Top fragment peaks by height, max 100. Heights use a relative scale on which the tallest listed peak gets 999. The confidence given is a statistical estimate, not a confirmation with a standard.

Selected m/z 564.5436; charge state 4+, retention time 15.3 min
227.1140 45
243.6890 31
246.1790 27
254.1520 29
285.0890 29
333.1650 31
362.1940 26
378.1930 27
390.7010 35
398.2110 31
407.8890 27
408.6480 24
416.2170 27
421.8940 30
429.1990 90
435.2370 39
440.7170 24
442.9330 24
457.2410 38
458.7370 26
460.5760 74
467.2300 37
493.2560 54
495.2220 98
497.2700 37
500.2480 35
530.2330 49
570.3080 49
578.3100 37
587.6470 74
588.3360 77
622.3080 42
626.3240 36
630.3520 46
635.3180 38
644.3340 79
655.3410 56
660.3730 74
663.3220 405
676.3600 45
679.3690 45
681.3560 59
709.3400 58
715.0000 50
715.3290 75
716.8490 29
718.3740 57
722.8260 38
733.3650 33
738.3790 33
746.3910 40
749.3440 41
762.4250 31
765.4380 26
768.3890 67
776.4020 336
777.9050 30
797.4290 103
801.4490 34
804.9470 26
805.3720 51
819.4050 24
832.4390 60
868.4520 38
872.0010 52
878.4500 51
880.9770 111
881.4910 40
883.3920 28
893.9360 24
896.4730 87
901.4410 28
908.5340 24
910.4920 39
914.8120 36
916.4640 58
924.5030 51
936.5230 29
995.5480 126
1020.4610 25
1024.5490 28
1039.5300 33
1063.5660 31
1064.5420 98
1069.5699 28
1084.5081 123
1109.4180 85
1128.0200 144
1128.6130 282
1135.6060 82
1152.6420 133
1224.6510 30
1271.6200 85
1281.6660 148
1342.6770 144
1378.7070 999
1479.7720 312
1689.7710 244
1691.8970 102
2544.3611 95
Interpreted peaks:
227.1140	y2+ +AH
768.3890	y7+
896.4730	y8+ +K
1024.5490	y9+ +K
1152.6420	y10+ +Q
1281.6660	y11+ +E
1378.7070	y12+ +P
1479.7720	y13+ +T
832.4390	y15++ +AL
880.9770	y16++ +P
587.6470	y16+++
495.2220	b4+
663.3220	b6+ +PA
776.4020	b7+ +L
878.4500	y8-H2O+
1135.6060	y10-NH3+
681.3560	y12-NH3++
872.0010	y16-H2O++
1342.6770	b12-NH3+
467.2300	a4+
635.3180	a6+
429.1990	int ELAD
881.4910	y16++ M+1
Putative peptide: PHPYPALTPEQKKELADIAH
Assignment confidence: confident
Next best: none found
Molecular formula: C103H159N27O30 | Calculated monoisotopic mass: 2254.1746 Da | Error: -13.0 ppm | Observed mass: 2254.145 Da | Order taken from the database: P1-Y4, E14-I18, A19-H20

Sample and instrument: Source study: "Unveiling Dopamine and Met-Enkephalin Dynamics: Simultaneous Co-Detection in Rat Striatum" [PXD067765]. Species of origin: Rattus norvegicus. Sample conditions: material: striatal slice releasate; extract: C18 microbead capture. Take into account that no protease digestion was applied to these peptides. Mass spectrometer: timsTOF Pro 2.